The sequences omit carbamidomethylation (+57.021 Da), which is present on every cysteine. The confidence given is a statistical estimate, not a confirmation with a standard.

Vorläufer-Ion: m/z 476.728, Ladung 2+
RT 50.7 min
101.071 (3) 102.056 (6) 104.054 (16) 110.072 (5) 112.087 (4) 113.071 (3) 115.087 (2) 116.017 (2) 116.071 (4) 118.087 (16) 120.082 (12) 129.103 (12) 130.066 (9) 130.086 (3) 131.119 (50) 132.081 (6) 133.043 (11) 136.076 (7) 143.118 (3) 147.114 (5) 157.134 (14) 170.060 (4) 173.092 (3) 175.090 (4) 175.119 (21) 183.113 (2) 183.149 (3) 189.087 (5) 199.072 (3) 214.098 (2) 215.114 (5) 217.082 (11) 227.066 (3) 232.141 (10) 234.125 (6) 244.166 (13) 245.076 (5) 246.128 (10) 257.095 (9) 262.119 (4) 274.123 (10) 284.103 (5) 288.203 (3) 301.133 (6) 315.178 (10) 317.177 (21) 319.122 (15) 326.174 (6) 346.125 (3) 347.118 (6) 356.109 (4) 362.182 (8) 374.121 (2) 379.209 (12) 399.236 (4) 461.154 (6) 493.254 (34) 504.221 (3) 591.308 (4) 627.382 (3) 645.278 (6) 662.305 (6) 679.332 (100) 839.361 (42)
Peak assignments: 112.087 = immonium R-NH3, 120.082 = immonium F, 133.043 = immonium C(cam), 175.119 = y1, 215.114 = y2-NH3, 232.141 = y2, 234.125 = int. NF-CO, 246.128 = a2, 262.119 = int. NF, 274.123 = b2, 301.133 = int. WN, 319.122 = int. CW-CO, 347.118 = int. CW, 362.182 = y3-NH3, 379.209 = y3, 493.254 = y4, 662.305 = y5-NH3, 679.332 = y5, 839.361 = y6
Peptide call: LCWNFGR
Confidence: 99%
Mods: only the fixed ones
Calculated monoisotopic mass: 951.4385 Da
Bonds covered: 6 of 6
Residues the ladder does not order: none

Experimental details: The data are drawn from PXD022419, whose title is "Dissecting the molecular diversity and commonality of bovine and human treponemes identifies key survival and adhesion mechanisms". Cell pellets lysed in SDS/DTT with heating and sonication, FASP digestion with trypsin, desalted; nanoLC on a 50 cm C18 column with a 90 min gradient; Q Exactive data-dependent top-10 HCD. Recorded for this sample: material: cell pellet. Enzyme used for proteolysis: trypsin. Which instrument? Q Exactive.